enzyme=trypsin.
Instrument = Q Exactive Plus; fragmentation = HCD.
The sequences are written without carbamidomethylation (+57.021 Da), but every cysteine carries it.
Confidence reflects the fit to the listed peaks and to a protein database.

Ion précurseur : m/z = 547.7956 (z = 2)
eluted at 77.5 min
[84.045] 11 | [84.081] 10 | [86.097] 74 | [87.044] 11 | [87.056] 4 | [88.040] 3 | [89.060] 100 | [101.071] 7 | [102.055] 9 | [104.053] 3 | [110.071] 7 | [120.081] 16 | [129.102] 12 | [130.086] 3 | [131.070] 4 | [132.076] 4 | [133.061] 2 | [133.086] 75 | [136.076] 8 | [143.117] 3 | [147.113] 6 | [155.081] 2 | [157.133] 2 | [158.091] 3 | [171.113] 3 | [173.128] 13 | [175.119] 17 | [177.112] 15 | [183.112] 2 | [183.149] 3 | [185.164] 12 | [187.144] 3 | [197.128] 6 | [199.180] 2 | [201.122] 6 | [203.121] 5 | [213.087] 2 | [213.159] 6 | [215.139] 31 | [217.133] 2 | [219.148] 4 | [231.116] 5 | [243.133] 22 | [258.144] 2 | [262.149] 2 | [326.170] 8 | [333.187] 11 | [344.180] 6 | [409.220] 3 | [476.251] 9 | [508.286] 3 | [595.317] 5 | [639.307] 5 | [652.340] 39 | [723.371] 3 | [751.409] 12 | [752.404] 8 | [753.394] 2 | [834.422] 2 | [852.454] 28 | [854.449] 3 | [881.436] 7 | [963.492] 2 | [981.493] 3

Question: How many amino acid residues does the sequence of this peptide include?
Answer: Peptide length = 10 residues.

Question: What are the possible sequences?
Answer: {"LETVGSVFSR": "99%"}

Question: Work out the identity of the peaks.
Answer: 84.05: E-H2O immonium | 86.10: L/I immonium | 102.06: E immonium | 120.08: F immonium | 158.09: y1-NH3 | 175.12: y1 | 215.14: a2 | 243.13: b2 | 258.14: int TVG | 262.15: y2 | 326.17: b3-H2O | 344.18: b3 | 409.22: y3 | 508.29: y4 | 595.32: y5 | 652.34: y6 | 751.41: y7 | 852.45: y8 | 963.49: y9-H2O | 981.49: y9

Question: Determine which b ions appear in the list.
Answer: b2 and b3.